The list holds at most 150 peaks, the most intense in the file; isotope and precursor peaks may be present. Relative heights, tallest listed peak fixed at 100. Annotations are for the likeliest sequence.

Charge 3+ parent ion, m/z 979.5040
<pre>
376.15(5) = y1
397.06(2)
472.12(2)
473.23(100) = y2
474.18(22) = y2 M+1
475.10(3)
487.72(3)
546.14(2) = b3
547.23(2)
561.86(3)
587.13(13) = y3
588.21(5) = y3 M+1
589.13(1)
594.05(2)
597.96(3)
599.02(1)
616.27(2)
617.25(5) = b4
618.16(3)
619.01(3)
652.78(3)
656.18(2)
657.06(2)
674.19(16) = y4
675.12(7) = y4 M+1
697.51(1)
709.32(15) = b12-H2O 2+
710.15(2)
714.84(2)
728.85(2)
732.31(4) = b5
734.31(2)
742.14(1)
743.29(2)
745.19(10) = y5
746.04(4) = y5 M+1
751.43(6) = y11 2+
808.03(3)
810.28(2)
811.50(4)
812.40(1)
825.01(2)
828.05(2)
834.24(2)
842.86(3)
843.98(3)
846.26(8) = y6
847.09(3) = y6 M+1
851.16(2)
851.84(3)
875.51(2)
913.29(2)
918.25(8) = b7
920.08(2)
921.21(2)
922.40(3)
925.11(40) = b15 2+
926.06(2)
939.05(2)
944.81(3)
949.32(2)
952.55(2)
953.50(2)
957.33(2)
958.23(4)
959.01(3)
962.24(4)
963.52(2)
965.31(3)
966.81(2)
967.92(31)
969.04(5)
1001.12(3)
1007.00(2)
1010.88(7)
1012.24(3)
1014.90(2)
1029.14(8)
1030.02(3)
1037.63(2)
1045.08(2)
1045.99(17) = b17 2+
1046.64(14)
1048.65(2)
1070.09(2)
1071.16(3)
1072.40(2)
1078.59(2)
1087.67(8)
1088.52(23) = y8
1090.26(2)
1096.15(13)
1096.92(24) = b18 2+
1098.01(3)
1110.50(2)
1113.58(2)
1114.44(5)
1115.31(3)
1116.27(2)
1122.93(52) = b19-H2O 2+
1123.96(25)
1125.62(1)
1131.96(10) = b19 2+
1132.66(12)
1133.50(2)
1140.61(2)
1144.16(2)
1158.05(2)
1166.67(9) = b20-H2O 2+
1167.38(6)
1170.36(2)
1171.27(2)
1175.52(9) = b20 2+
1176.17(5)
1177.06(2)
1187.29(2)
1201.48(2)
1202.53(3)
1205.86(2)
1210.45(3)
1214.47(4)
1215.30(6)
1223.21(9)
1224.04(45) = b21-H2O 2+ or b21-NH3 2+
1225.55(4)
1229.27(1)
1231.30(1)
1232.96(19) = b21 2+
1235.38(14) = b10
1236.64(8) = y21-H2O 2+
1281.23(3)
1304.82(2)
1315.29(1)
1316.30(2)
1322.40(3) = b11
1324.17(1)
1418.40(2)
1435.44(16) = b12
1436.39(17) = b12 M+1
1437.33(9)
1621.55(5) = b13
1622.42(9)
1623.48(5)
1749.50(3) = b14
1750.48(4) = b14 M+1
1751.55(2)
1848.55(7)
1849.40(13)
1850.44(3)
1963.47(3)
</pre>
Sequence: [TMT6plex]-C[Carbamidomethyl]GVADGEGFLSIWQVNQTASNPK[TMT6plex], probability 99%
PTMs: a TMT 6/10/11-plex tag on the N-terminus, carbamidomethylation on C1 and a TMT 6/10/11-plex tag on K23
Precursor mass error: -0.1 ppm
Intensity explained: 57%
Backbone bonds with an ion: 16 of 22
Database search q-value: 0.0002
Protein: DmX-like protein 2 (Dmxl2, Q8BPN8)
Observed mass: 2935.490 Da
Stretches of unproven order: C1-V3, G6-E7, G8-L10, N16-Q17

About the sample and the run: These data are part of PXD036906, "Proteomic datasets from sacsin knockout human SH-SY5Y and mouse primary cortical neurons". The biological source of the sample is Mus musculus. Cleaved with trypsin. MS/MS fragmentation: CID. MS2 resolution: low (0.5 m/z tolerance).